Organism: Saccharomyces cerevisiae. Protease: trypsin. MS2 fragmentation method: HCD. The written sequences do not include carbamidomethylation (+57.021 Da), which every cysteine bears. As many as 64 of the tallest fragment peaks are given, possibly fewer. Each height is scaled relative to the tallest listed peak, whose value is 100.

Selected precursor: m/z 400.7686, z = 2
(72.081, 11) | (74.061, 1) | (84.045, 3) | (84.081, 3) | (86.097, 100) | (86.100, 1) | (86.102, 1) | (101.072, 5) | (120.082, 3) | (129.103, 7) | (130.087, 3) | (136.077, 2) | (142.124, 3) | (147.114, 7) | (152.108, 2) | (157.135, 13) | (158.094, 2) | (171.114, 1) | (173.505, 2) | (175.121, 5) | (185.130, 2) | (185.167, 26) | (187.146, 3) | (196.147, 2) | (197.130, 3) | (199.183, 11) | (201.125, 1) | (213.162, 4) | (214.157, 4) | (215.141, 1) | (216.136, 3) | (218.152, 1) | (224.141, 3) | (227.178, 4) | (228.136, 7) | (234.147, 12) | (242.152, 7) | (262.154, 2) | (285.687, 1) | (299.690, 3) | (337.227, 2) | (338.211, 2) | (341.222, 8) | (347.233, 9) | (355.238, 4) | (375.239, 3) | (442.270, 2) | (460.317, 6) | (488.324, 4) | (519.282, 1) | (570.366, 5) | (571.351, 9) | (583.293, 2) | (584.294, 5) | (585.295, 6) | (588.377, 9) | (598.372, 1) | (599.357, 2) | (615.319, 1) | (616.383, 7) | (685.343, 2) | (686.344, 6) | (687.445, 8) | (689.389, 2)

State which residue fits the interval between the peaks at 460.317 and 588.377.
The spacing of 128.060 matches glutamine (Q), whose residue mass is 128.059.

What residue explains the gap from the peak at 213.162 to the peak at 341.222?
Observed difference: 128.060. Matching residue: glutamine (Q). Residue mass: 128.059.

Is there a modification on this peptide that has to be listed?
No.

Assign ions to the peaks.
ion	m/z
y1	147.114
y2	234.147
y3	347.233
y4	460.317
y5	588.377
y6	687.445
b2	213.162
b3	341.222
y1-18	129.103
y1-17	130.087
y2-18	216.136
y5-18	570.366
y5-17	571.351
y5-18^2	285.687
a2	185.167
internal-LL-28	199.183
internal-LS	201.125
internal-QL-28	214.157
internal-LL	227.178
internal-VQ	228.136
internal-QL	242.152
internal-QLL	355.238
internal-QLLS	442.270
V immonium	72.081
Q-17 immonium	84.045
K-17 immonium	84.081
L/I immonium	86.097
Q immonium	101.072

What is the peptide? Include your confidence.
IVQLLSK
How sure: high, 99%
Other candidates: -